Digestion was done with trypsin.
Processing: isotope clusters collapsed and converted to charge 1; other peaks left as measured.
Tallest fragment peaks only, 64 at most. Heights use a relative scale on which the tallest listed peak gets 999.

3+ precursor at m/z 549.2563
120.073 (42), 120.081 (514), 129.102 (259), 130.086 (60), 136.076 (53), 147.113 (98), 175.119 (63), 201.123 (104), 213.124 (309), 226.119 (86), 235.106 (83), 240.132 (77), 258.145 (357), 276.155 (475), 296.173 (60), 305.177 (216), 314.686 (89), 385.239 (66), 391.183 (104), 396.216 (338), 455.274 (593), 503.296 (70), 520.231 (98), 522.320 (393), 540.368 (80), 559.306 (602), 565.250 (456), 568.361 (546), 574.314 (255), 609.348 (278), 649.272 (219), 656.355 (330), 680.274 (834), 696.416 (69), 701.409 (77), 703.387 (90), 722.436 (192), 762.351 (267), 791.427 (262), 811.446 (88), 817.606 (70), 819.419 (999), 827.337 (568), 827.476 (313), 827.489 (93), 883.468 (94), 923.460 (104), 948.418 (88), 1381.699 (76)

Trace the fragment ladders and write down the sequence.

For precursor m/z 549.2563 and charge 3+: neutral mass 1644.747 Da.

y ladder as read from the C-terminus, with water plus a proton (19.018) as the base:
y1 147.113: +128.095 = K
y2 276.155: +129.042 = E
y3 391.183: +115.028 = D
y5 565.250: +174.067 = perhaps S + S
y6 680.274: +115.024 = D
y7 827.337: +147.063 = F
Spacing between the final y ion and MH+: 818.42 = a gap, left open

The b series is read from the N-terminus and starts from a proton (1.007):
b(n) 559.306: +558.299 = a gap, left open
b(n) 656.355: +97.049 = P
b(n) 819.419: +163.064 = Y

That gives [558.299]PYFD[174.067]DEK; these steps do not settle the rest.

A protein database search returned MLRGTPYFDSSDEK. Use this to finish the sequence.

MLRGT accounts for the 558.299 gap (calc. 558.295).
SS accounts for the 174.067 gap (calc. 174.064).
Whole peptide: calculated 1644.745 Da, measured 1644.747.

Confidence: 0.99
Assigned peaks:
| m/z | ion |
|---|---|
| 819.419 | b7 |
| 680.274 | y6 |
| 559.306 | b5 |
| 827.337 | y7 |
| 120.081 | F immonium |
| 276.155 | y2 |
| 565.250 | y5 |
| 258.145 | y2-H2O |
| 656.355 | b6 |
| 791.427 | a7 |
| 129.102 | y1-H2O |
| 391.183 | y3 |
| 201.123 | b3²⁺ |
| 147.113 | y1 |
| 130.086 | y1-NH3 |
| 136.076 | Y immonium |